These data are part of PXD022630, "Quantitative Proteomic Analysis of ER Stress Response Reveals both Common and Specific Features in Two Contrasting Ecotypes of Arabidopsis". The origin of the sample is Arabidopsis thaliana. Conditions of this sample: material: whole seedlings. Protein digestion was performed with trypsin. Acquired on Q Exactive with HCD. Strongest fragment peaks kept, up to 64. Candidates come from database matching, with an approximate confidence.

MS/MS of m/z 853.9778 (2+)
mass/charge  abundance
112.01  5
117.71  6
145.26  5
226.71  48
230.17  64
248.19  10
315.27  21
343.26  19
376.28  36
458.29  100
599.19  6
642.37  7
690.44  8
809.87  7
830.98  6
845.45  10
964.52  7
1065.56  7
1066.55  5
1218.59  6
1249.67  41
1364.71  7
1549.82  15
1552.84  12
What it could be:
#1 [+229.1629]-IDPSTNC[+57.0215]NSIK[+229.1629] (secure)
Modifications: a TMT 6/10/11-plex tag on the N-terminus, carbamidomethylation on C7 and a TMT 6/10/11-plex tag on K11 | Calculated monoisotopic mass: 1705.9075 Da | Precursor error: +19.7 ppm | Matched intensity: 74% | Cleavages seen: 7 of 10 | Neutral mass: 1705.941 Da | Residues the ladder does not order: P3-S4, N6-C7, N8-S9
Peak assignments:
ion	m/z
y_1	376.28
y_4	690.44
y_6	964.52
y_7	1065.56
y_9	1249.67
y_10	1364.71
b_1	343.26
b_2	458.29
b_4	642.37
b_9	1218.59
a_1	315.27
precursor-NH3^2	845.45
cleaved tag	230.17
y_7 iso1	1066.55